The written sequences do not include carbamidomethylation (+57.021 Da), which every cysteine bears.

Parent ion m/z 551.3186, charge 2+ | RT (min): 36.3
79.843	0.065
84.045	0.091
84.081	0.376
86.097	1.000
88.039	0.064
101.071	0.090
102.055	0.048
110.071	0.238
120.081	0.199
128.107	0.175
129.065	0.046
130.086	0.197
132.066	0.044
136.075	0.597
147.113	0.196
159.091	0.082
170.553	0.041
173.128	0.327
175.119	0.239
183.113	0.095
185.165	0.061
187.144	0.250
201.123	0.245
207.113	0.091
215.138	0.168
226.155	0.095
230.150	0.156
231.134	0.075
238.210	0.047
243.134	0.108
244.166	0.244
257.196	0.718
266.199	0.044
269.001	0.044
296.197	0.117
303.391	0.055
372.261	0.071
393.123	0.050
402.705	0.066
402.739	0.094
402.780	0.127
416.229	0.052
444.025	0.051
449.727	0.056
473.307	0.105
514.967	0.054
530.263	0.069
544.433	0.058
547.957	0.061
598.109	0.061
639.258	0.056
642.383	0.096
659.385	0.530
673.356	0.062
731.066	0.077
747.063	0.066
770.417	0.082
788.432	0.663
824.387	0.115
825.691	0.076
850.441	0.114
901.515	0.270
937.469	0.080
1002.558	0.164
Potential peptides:
1. VTLEWTKPK	high, 99%
Mods: none
Molecular formula: C52H84N12O14
Precursor mass error: -0.3 ppm
Cleavages seen: 8 of 8
Stretches of unproven order: none
Assignments:
  84.045 Imm-E-18
  84.081 Imm-K-17
  86.097 Imm-L/I
  102.055 Imm-E
  130.086 y1-17
  147.113 y1
  159.091 Imm-W
  173.128 a2
  183.113 b2-18
  187.144 int. TL-28
  201.123 b2
  215.138 int. TL
  226.155 y2-18
  230.150 int. TK
  243.134 int. LE
  244.166 y2
  296.197 b3-18
  372.261 y3
  416.229 int. WTK
  473.307 y4
  530.263 int. TLEW
  659.385 y5
  770.417 y6-18
  788.432 y6
  901.515 y7
  1002.558 y8

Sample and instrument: Sampled organism(s): Schistosoma mansoni. The sample: material: esophageal fragment of adult worm; time: adult, 45 days after mouse infection. Digestion: trypsin. Source instrument: Q Exactive HF.